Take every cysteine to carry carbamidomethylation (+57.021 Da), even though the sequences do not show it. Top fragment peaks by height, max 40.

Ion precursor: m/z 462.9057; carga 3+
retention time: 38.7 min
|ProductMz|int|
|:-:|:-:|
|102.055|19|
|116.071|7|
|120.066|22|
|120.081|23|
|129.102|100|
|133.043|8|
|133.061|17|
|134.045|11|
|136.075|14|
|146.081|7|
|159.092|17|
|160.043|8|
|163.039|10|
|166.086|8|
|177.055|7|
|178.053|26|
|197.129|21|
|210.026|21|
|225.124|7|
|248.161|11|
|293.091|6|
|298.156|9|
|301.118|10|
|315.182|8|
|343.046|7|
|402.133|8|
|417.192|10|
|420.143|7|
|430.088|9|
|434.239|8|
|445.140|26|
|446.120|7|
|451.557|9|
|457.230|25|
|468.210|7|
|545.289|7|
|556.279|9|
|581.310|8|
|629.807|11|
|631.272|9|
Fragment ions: y1-H2O = 102.055, y2-NH3^2 = 116.071, y1 = 120.066, b3-H2O^2 = 120.081, immonium C(cam) = 133.043, immonium W = 159.092, y2 = 248.161, b4 = 417.192, y3 = 434.239, p-NH3^3 = 457.230, b5 = 545.289, y4 = 581.310, y10^2 = 629.807
Peptide: KAGCKNFFWKT [99%]
Chemical formula: C65H95N17O15S
Calculated mass: 1385.6914 Da
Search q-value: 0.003
Organism: Homo sapiens
Stretches of unproven order: A2-C4, N6-F7

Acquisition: The sample was prepared from Homo sapiens. Lysates: urea lysis, methanol/chloroform peptide extraction; supernatants acidified. Reduction/alkylation, Oasis HLB SPE. Nano-LC C18 (Poroshell 50 cm), 95 min gradient, Orbitrap Exploris 480 DDA, stepped HCD. Sample details: genotype: CPE knockout. The peptides were analyzed without enzymatic digestion. The mass spectrometer was Orbitrap Exploris 480.